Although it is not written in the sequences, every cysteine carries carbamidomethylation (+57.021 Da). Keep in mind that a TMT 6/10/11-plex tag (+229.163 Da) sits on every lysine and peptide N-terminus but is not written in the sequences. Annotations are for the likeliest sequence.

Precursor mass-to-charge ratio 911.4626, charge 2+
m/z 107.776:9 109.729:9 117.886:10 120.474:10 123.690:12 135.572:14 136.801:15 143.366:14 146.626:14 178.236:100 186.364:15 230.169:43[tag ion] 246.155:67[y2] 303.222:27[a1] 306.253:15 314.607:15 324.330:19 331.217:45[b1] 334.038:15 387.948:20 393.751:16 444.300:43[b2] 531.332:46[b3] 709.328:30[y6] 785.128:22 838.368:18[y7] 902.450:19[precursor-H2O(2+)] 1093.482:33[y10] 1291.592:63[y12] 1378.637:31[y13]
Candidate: TLSPTPSAEGYQDAR, probability 99%
Calculated mass: 1820.9107 Da
Mass error: -0.1 ppm
Explained intensity: 58%
Backbone bonds with an ion: 7 of 14
Protein match: Actin binding LIM protein 1 (ABLIM1, A0ABI7WTD5)
Position in protein: 445-459
Species: Felis catus
Precursor neutral mass: 1820.911 Da
Stretches of unproven order: P4-T5, P6-A8, G10-D13, A14-R15

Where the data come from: Sample organism: Felis catus. The sample: material: kidney cortex. The peptides come from proteins digested with trypsin. Acquired on Orbitrap Fusion Lumos.